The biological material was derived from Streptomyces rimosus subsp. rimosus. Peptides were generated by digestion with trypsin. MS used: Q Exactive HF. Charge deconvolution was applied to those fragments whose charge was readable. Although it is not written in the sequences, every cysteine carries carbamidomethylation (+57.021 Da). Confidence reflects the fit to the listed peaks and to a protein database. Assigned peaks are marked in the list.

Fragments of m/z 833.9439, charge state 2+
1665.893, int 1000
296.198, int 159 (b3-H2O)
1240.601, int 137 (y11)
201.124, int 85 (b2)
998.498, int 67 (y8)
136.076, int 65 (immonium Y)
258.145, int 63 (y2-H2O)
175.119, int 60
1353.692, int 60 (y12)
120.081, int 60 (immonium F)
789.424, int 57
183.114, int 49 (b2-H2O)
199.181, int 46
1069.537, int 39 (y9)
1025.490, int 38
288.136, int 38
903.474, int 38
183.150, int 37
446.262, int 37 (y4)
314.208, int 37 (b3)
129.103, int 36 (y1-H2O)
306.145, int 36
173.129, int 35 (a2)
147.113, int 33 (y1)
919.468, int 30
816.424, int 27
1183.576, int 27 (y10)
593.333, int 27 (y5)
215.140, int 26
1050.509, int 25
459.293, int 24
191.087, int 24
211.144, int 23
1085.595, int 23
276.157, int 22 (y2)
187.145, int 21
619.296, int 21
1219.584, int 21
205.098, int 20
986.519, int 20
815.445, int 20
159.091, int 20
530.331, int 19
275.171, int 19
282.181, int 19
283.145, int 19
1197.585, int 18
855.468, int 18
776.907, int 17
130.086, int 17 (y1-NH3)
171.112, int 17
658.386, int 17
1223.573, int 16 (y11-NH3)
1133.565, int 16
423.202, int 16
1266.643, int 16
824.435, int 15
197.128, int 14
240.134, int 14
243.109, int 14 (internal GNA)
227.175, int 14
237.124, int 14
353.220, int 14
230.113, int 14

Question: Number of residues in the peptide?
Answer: The peptide has 15 residues.

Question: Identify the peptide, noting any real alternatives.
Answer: {"VTIIGNAYNQFAVEK": 0.99}

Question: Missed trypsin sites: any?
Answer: The peptide contains none.

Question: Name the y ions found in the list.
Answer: y1, y2, y4, y5, y8, y9, y10, y11 and y12.

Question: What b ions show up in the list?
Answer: b2 and b3.

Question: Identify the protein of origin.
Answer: Periplasmic binding protein (SRIMR7_32220, A0ABY3Z9U9), residues 111 to 125.